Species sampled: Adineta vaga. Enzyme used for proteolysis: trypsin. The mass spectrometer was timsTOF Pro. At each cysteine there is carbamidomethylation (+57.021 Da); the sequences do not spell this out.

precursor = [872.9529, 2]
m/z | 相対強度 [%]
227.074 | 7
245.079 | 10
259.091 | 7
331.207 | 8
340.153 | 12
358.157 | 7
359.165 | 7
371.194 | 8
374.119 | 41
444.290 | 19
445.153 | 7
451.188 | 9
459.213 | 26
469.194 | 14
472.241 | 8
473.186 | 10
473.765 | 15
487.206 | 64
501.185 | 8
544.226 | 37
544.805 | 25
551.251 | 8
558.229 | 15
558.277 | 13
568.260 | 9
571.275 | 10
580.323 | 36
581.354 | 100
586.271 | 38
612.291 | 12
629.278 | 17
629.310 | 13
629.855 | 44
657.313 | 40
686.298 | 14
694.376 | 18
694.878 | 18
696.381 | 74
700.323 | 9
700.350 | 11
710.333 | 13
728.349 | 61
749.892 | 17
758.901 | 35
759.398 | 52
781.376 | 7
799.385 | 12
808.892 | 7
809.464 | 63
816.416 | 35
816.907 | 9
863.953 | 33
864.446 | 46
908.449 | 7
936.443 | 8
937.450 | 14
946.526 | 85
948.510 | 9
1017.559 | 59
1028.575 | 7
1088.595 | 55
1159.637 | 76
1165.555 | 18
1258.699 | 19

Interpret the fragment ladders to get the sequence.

Taking the precursor at m/z 872.9529 with its charge of 2+, we get a neutral mass of 1743.891 Da.

From the C-terminus, the y series, with water plus one proton (19.018) as its origin:
y 331.207: +312.189 = perhaps R + R
y 444.290: +113.083 = L/I
y 581.354: +137.064 = H
y 696.381: +115.027 = D
y 809.464: +113.083 = L/I
y 946.526: +137.062 = H
y 1017.559: +71.033 = A
y 1088.595: +71.036 = A
y 1159.637: +71.042 = A
y 1258.699: +99.062 = V
What is left from the last y ion to MH+: 486.20 = a gap, not read here

b-ion ladder, read starting at the N-terminus, from a single proton (1.007):
b 358.157: +357.150 = a gap, not read here
b 487.206: +129.049 = E
b 586.271: +99.065 = V
b 657.313: +71.042 = A
b 728.349: +71.036 = A
b 799.385: +71.036 = A
b 936.443: +137.058 = H

Result: <gap 357.150>EVAAAHLDHL<gap 312.189>, incomplete where a mass is shown. Leu and Ile weigh the same, so both are written L.

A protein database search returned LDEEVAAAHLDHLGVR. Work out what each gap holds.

LDE accounts for the 357.150 gap (calc. 357.154).
GVR accounts for the 312.189 gap (calc. 312.191).
Total: 1743.890 Da calculated, 1743.891 Da from the precursor.

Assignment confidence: 99%
Ions assigned: y5 = 581.354; y8 = 946.526; y11 = 1159.637; y6 = 696.381; b4 = 487.206; y7 = 809.464; b7 = 728.349; y9 = 1017.559; y10 = 1088.595; y14^2+ iso1 = 759.398; precursor-NH3^2+ = 864.446; y12^2+ = 629.855; internal-DEE = 374.119; b6 = 657.313; b5 = 586.271; y11^2+ = 580.323; y15^2+ = 816.416; y14^2+ = 758.901; precursor-H2O^2+ = 863.953; y10^2+ = 544.805; y12 = 1258.699; y4 = 444.290; y13^2+ iso1 = 694.878; y13^2+ = 694.376; y14-H2O^2+ = 749.892; y8^2+ = 473.765; b4-H2O = 469.194; b7-H2O = 710.333; a5 = 558.277; b3-H2O = 340.153; b8 = 799.385; a7 = 700.350; internal-DE = 245.079; internal-DEEV = 473.186; b5-H2O = 568.260; b9 = 936.443; y3 = 331.207; internal-EVAA = 371.194; b3 = 358.157; a9 = 908.449; b8-H2O = 781.376; internal-EE = 259.091